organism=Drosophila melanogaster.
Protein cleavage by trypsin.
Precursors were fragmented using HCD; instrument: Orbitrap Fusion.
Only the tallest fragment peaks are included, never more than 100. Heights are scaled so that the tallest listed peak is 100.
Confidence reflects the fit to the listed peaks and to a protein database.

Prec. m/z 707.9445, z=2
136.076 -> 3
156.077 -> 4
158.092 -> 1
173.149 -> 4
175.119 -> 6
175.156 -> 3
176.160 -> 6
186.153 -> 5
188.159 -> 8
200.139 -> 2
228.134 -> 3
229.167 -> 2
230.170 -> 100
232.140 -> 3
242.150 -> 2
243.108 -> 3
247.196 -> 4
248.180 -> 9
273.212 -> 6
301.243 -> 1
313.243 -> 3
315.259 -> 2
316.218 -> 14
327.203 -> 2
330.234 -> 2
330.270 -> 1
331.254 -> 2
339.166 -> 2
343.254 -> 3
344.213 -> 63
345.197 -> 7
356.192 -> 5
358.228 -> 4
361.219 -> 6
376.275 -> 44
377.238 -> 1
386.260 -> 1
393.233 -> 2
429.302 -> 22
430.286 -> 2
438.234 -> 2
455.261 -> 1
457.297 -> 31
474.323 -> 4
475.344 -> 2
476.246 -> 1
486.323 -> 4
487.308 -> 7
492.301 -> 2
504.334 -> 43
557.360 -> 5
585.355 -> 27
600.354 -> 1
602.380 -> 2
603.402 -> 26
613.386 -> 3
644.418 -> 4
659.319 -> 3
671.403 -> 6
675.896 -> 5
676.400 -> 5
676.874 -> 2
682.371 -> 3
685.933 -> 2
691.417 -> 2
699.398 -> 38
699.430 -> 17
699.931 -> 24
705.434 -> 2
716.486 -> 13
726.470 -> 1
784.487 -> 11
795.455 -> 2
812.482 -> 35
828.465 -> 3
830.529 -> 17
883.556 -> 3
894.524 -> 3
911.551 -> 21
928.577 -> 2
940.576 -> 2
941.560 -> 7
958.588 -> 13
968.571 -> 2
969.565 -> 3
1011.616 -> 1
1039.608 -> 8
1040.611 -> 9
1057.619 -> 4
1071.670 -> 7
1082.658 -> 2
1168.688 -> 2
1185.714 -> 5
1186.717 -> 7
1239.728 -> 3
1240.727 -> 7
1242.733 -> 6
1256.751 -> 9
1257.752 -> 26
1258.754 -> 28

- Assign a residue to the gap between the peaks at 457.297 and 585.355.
  The gap amounts to 128.058; the matching residue is glutamine (Q) at residue mass 128.059.

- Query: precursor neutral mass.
  The neutral mass is 1413.874 Da, from (m/z − 1.00728) × 2.

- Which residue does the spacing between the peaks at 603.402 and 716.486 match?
  Here the gap is 113.084, a match for leucine or isoleucine (L/I) with its residue mass of 113.084.

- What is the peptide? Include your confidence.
  [TMT6plex]-NIQNLVQK[TMT6plex]
Probability: 0.99

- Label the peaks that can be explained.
  y1 = 376.28; y2 = 504.33; y3 = 603.40; y4 = 716.49; y5 = 830.53; y6 = 958.59; y7 = 1071.67; b1 = 344.21; b2 = 457.30; b3 = 585.36; b4 = 699.40; b5 = 812.48; b6 = 911.55; b7 = 1039.61; y2-H2O = 486.32; y2-NH3 = 487.31; y6-NH3 = 941.56; b4-NH3 = 682.37; b5-NH3 = 795.46; b6-NH3 = 894.52; a1 = 316.22; a2 = 429.30; a3 = 557.36; a4 = 671.40; a5 = 784.49; a6 = 883.56; a7 = 1011.62; precursor-NH3^2+ = 699.43; internal-NL-CO = 200.14; internal-NL = 228.13; internal-IQ = 242.15; internal-QN = 243.11; internal-NLV = 327.20; internal-IQN = 356.19; internal-QNLV = 455.26; intact tag = 230.17; precursor-NH3^2+ M+1 = 699.93; b7 M+1 = 1040.61